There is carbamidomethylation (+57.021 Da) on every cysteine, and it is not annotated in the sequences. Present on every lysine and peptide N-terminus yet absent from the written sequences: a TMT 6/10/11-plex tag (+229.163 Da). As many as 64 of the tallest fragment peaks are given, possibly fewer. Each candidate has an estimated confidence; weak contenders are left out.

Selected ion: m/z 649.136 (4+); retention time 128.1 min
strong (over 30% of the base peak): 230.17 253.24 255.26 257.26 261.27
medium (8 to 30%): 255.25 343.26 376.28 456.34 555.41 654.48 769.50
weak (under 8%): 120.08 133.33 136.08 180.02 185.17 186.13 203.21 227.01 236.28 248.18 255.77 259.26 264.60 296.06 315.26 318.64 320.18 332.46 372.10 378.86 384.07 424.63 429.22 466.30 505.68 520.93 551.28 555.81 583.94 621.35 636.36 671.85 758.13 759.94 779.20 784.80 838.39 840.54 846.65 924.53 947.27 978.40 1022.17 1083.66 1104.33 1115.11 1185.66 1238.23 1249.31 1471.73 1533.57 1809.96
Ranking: {"LLVVDAETDRIYKENK": "almost certain, 99%"}
Mods: only the fixed ones
Chemical formula: C108[13C]12H200N25[15N]3O34
Intensity explained: 22%
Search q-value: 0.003
Source protein: Na(+)/H(+) exchange regulatory cofactor NHE-RF1 (MGAL_10B090183, A0A8B6EU84)
Measured neutral mass: 2592.515 Da
Stretches of unproven order: E7-D9, R10-N15
Assignments:
mz,ion
136.08,imm(Y)
230.17,tag ion
315.26,a_1
343.26,b_1
376.28,y_1
456.34,b_2
555.41,b_3
654.48,b_4
769.50,b_5
840.54,b_6
1185.66,b_9

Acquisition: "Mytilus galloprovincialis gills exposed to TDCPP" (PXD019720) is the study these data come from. The sample is from Mytilus galloprovincialis. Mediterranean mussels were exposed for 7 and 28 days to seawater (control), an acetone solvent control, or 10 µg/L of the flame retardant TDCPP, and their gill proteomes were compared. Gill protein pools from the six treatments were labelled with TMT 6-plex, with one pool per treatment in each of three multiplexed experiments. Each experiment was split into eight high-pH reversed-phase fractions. Sample details: run type: fraction series; material: gills; mixed conditions: control, solvent control (acetone) and TDCPP 10 µg/L at 7 and 28 days; extract: high pH reversed-phase peptide fraction; fraction: fraction 5. Proteolytic enzyme: trypsin. What were the spectra measured on? LTQ Orbitrap Elite.